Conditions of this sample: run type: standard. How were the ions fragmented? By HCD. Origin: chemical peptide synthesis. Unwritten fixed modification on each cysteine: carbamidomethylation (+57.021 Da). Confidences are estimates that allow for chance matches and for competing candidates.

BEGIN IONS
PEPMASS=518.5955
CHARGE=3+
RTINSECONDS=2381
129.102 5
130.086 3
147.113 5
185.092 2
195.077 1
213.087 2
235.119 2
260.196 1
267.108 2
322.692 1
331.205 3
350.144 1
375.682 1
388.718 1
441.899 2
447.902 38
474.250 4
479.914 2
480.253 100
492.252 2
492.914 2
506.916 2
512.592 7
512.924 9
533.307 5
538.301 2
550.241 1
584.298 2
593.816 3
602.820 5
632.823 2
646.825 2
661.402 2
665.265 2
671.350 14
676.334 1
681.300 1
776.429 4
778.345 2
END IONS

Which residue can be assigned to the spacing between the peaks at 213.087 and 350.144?
Here the gap is 137.057, a match for histidine (H) with its residue mass of 137.059.

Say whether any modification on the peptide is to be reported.
None to report.

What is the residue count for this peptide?
12 residues in total.

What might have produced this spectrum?
1) DPHEWLDKSWLK [confident, 99%]

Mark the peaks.
y1 at 147.11 | y2 at 260.20 | y4 at 533.31 | y5 at 661.40 | y5(2+) at 331.21 | y6 at 776.43 | y6(2+) at 388.72 | y8(2+) at 538.30 | y9(2+) at 602.82 | y10(2+) at 671.35 | y10(3+) at 447.90 | y11(3+) at 480.25 | b2 at 213.09 | b3 at 350.14 | b5 at 665.27 | b6 at 778.35 | y1-18 at 129.10 | y1-17 at 130.09 | y5-17(2+) at 322.69 | y9-18(2+) at 593.82 | b2-18 at 195.08 | a2 at 185.09 | prec-18(3+) at 512.59 | prec-17(3+) at 512.92 | int(PHEW) at 550.24